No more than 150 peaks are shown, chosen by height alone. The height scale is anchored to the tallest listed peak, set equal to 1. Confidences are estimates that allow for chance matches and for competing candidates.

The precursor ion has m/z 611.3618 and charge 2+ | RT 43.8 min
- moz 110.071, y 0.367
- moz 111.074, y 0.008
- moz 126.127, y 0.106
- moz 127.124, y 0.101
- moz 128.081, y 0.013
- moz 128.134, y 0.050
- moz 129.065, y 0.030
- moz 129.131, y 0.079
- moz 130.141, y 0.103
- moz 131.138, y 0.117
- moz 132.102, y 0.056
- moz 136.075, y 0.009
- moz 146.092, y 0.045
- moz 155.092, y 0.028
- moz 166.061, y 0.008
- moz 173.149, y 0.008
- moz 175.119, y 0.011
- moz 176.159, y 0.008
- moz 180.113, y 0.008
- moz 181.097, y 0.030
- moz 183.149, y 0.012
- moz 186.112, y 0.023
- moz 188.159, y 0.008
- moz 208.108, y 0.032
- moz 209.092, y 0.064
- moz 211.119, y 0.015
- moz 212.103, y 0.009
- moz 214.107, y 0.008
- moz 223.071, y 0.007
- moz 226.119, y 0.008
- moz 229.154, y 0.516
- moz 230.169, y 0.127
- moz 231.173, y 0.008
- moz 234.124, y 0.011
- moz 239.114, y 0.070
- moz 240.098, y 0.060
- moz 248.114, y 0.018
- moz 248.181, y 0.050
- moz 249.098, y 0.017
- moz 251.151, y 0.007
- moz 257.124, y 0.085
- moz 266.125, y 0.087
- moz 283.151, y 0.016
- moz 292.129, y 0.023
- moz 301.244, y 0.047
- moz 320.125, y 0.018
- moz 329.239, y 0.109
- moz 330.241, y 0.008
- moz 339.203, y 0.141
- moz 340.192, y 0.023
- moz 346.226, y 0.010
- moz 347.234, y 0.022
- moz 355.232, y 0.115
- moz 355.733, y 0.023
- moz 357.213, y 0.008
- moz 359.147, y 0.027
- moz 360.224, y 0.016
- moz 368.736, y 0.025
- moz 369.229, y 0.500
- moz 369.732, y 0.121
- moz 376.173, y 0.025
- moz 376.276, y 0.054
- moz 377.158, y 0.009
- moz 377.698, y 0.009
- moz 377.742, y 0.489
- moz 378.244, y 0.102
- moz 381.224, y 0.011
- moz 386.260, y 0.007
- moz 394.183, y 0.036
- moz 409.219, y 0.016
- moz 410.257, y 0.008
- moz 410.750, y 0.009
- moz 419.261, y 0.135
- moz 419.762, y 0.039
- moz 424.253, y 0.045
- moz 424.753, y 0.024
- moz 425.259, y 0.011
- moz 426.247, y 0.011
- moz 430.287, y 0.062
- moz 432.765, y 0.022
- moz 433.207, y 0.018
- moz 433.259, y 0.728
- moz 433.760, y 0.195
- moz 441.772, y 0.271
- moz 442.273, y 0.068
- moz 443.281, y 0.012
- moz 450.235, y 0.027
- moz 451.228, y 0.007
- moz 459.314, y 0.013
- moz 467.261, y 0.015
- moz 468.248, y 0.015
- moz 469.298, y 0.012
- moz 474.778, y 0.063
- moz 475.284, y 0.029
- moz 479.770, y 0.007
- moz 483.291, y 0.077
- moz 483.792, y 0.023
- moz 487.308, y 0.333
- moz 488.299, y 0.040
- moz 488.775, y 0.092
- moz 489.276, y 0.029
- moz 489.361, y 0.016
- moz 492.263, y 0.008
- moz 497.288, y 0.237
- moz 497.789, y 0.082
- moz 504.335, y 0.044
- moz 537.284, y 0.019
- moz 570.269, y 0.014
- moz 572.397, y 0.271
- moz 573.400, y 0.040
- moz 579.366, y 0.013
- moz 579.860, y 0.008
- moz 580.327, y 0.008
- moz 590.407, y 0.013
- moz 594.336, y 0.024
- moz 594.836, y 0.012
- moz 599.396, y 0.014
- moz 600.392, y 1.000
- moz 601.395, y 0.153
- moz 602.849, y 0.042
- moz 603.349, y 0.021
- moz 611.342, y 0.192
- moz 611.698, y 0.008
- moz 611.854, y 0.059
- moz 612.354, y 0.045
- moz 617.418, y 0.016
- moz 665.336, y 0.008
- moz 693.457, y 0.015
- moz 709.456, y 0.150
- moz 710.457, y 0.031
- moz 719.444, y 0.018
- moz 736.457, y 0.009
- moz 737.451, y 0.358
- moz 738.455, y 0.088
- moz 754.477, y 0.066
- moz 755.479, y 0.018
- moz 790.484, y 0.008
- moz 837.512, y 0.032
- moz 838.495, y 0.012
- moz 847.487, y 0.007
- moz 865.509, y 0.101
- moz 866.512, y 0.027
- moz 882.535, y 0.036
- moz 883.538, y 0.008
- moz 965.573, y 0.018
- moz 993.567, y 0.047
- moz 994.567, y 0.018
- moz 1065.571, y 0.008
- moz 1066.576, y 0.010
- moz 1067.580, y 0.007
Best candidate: [+229.1629]-VTGLHQQPL (99%)
Molecular formula: C52[13C]4H93N14[15N]O15; Calculated monoisotopic mass: 1220.7080 Da; Intensity explained: 69%; Cleavages seen: 8 of 8; Species: Mus musculus; Neutral mass: 1220.709 Da; Termini: one end was not made by the enzyme; Order taken from the database: none
Interpreted peaks:
- 132.10: y1
- 229.15: y2
- 357.21: y3
- 329.24: b1
- 430.29: b2
- 487.31: b3
- 600.39: b4
- 737.45: b5
- 369.23: b5²⁺
- 865.51: b6
- 433.26: b6²⁺
- 993.57: b7
- 497.29: b7²⁺
- 339.20: y3-H2O
- 467.26: y4-H2O
- 468.25: y4-NH3
- 469.30: b3-H2O
- 719.44: b5-H2O
- 360.22: b5-H2O²⁺
- 424.25: b6-H2O²⁺
- 488.78: b7-NH3²⁺
- 301.24: a1
- 459.31: a3
- 572.40: a4
- 709.46: a5
- 837.51: a6
- 965.57: a7
- 602.85: parent-NH3²⁺
- 226.12: internal QP
- 251.15: internal LH
- 257.12: internal QQ
- 266.13: internal HQ
- 394.18: internal HQQ
- 409.22: internal TGLH
- 110.07: imm. H
- 230.17: cleaved tag
- 126.13: reporter
- 127.12: reporter
- 128.13: reporter
- 129.13: reporter
- 130.14: reporter
- 131.14: reporter
- 111.07: imm. H iso1
- 231.17: cleaved tag iso1
- 330.24: b1 iso1
- 369.73: b5²⁺ iso1
- 424.75: b6-H2O²⁺ iso1
- 425.26: b6-H2O²⁺ iso2
- 433.76: b6²⁺ iso1
- 489.28: b7-NH3²⁺ iso1
- 497.79: b7²⁺ iso1
- 573.40: a4 iso1
- 601.40: b4 iso1
- 603.35: parent-NH3²⁺ iso1
- 710.46: a5 iso1
- 738.46: b5 iso1
- 866.51: b6 iso1
- 994.57: b7 iso1

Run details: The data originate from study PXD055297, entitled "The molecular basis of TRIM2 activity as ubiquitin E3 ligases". The study's record names Homo sapiens and Mus musculus. Recorded for this sample: method: TMT isobaric labelling, high pH reversed-phase fractionation, nanoLC-MS/MS DDA; fraction: fraction 11. Proteins were cut into peptides with trypsin. Fragmentation type: HCD.